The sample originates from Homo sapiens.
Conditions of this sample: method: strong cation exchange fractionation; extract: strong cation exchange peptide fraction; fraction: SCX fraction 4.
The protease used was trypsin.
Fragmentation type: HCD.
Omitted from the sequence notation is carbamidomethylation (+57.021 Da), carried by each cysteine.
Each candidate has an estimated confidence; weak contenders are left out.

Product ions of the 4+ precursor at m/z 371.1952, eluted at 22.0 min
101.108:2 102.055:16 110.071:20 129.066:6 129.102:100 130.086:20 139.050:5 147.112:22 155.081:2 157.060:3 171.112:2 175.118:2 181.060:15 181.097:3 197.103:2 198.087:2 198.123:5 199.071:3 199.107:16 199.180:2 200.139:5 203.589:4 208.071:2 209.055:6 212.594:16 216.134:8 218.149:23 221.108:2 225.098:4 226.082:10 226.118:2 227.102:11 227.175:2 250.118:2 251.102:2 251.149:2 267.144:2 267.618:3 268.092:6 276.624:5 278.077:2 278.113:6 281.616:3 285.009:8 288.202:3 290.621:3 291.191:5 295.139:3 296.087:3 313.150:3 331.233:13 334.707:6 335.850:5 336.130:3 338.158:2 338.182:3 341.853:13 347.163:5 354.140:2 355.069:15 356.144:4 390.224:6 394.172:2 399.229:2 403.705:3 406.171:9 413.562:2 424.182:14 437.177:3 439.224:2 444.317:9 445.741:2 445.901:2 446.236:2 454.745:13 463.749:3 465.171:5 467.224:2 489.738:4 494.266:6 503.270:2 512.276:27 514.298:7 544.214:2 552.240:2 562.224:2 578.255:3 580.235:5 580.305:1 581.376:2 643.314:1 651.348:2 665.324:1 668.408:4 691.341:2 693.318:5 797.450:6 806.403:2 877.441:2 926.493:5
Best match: ENSKPEESHLLAK
Confidence: 0.99
PTMs: none; Theoretical neutral mass: 1480.7522 Da; Backbone bonds with an ion: 10 of 12; Protein match: Proenkephalin-A (PENK, P01210); Order not fixed by the main ion series: E1-N2, S3-K4
Fragment ions: {"101.108": "imm K", "102.055": "a1", "110.071": "imm H", "129.102": "y1-H2O", "130.086": "y1-NH3", "147.112": "y1", "200.139": "y2-H2O", "218.149": "y2", "221.108": "b4-H2O(2+)", "226.082": "b2-H2O", "291.191": "y5(2+)", "331.233": "y3", "334.707": "y6(2+)", "336.130": "internal ESH-H2O", "338.182": "internal SHL", "341.853": "y9(3+)", "354.140": "internal ESH", "356.144": "internal PEE", "390.224": "y7-H2O(2+)", "399.229": "y7(2+)", "413.562": "y11(3+)", "444.317": "y4", "454.745": "y8-H2O(2+)", "463.749": "y8(2+)", "467.224": "internal ESHL", "503.270": "y9-H2O(2+)", "512.276": "y9(2+)", "580.235": "internal PEESH", "581.376": "y5", "668.408": "y6", "693.318": "internal PEESHL", "797.450": "y7", "926.493": "y8"}